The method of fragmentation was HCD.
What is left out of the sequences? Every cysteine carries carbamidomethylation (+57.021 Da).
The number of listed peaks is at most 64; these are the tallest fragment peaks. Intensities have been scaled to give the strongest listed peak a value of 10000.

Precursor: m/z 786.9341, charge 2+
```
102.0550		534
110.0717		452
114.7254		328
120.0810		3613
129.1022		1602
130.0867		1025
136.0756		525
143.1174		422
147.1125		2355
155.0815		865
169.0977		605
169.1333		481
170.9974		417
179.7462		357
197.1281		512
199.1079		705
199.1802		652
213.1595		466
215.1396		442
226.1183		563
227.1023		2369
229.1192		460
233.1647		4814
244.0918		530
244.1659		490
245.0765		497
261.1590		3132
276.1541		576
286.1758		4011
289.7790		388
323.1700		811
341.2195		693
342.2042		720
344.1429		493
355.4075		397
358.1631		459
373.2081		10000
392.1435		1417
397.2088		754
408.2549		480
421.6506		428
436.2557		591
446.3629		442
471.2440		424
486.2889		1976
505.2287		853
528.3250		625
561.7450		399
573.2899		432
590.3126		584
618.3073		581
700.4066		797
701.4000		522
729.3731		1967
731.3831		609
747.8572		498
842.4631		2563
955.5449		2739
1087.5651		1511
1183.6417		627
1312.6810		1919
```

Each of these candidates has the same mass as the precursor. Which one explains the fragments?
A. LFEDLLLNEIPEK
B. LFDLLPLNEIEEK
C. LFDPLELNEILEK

Which one? A, LFEDLLLNEIPEK.

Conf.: 99%
Ion assignments: y1 = 147.1125, y2 = 276.1541, y3 = 373.2081, y4 = 486.2889, y6 = 729.3731, y7 = 842.4631, y8 = 955.5449, y10 = 1183.6417, y11 = 1312.6810, b2 = 261.1590, b4 = 505.2287, b5 = 618.3073, b6 = 731.3831, b9 = 1087.5651, y1-H2O = 129.1022, y1-NH3 = 130.0867, a2 = 233.1647, a5 = 590.3126, int. PE-CO = 199.1079, int. PE = 227.1023, int. DL = 229.1192, int. NE = 244.0918, int. ED = 245.0765, int. LLN = 341.2195, int. FED = 392.1435, int. EDLL = 471.2440, immonium E = 102.0550, immonium F = 120.0810